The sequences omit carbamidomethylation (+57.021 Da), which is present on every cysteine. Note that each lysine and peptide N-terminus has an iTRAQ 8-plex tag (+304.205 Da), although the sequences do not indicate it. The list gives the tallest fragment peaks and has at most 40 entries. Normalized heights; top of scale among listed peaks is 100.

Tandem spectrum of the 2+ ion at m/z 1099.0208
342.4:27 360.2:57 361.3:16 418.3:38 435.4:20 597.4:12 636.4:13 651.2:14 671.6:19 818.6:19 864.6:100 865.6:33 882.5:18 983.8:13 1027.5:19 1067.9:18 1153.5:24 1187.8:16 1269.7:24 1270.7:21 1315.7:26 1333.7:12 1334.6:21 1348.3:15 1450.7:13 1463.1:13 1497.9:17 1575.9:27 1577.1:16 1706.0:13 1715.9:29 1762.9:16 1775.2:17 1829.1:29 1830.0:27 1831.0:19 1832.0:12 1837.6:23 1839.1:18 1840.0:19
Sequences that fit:
1) LW[+31.9898]LDYCQFLM[+15.9949]DQGR: fairly confident
Calculated monoisotopic mass: 2196.0287 Da | Backbone bonds with an ion: 8 of 13 | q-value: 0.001 | Protein: Pre-mRNA-splicing factor SYF1 (Xab2, Q99PK0) | Protein positions: 112-125 | Order taken from the database: L3-D4, F8-L9, M10-D11, Q12-R14
Marked peaks: 360.2 [y(3)], 882.5 [y(7)], 1333.7 [y(10)], 418.3 [b(1)], 636.4 [b(2)], 864.6 [b(4)], 1027.5 [b(5)], 1187.8 [b(6)], 1315.7 [b(7)], 1575.9 [b(9)], 1153.5 [y(9)-NH3], 1762.9 [y(13)-NH3], 361.3 [y(3) 13C], 865.6 [b(4) 13C]

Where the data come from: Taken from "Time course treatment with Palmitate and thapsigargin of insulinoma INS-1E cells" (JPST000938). The sample originates from Rattus rattus. Recorded for this sample: material: INS-1E insulinoma cells; strain: INS-1E. Digestion of the proteins employed trypsin. The mass spectrometer used was LTQ Orbitrap Velos, with CID as the fragmentation method. Fragments were measured at unit resolution, so match them within 0.5 m/z.